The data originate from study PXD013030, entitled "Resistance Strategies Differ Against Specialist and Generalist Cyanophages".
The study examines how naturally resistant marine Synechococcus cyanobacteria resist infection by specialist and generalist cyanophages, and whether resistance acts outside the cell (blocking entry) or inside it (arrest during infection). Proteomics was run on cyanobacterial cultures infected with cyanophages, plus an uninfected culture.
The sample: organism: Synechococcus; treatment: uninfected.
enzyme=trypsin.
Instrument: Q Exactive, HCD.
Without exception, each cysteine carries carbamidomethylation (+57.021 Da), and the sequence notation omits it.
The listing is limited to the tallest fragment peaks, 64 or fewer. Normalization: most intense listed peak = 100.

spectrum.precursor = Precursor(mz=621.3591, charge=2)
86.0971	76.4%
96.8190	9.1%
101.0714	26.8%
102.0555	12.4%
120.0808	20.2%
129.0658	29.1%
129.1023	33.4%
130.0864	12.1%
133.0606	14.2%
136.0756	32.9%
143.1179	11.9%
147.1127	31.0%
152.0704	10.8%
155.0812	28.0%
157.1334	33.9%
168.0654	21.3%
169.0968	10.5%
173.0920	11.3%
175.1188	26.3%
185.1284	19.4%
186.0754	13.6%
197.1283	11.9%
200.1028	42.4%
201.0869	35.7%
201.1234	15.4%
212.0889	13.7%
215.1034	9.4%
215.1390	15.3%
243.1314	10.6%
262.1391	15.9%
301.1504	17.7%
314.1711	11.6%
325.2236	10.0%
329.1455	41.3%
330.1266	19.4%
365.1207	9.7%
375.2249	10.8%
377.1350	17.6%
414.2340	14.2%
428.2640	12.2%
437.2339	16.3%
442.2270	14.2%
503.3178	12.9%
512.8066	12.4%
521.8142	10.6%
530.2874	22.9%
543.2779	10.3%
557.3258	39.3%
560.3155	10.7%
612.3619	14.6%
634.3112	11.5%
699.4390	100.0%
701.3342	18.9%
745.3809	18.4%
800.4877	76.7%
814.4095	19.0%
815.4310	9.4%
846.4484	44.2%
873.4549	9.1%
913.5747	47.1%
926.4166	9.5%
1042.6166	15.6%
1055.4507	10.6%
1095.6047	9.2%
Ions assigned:
  147.1127 y1
  262.1391 y2
  375.2249 y3
  503.3178 y4
  699.4390 y6
  800.4877 y7
  913.5747 y8
  1042.6166 y9
  521.8142 y9²⁺
  557.3258 y10²⁺
  129.0658 b2
  200.1028 b3
  329.1455 b4
  442.2270 b5
  543.2779 b6
  1095.6047 b11
  129.1023 y1-H2O
  130.0864 y1-NH3
  512.8066 y9-H2O²⁺
  101.0714 a2
  301.1504 a4
  414.2340 a5
  173.0920 internal AE-CO
  197.1283 internal PV
  201.0869 internal AE
  215.1390 internal LT
  314.1711 internal AEL
  325.2236 internal PVK
  86.0971 imm L/I
  102.0555 imm E
Peptide: GAAELTPVKLDK
ID confidence: 0.99
Other contenders: none
Elemental formula: C55H96N14O18
Calculated mass: 1240.7027 Da
Precursor mass error: +0.8 ppm
Share of listed intensity explained: 58%
Cleavages seen: 9 of 11
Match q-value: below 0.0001
Precursor neutral mass: 1240.704 Da
Order taken from the database: G1-A2, P7-V8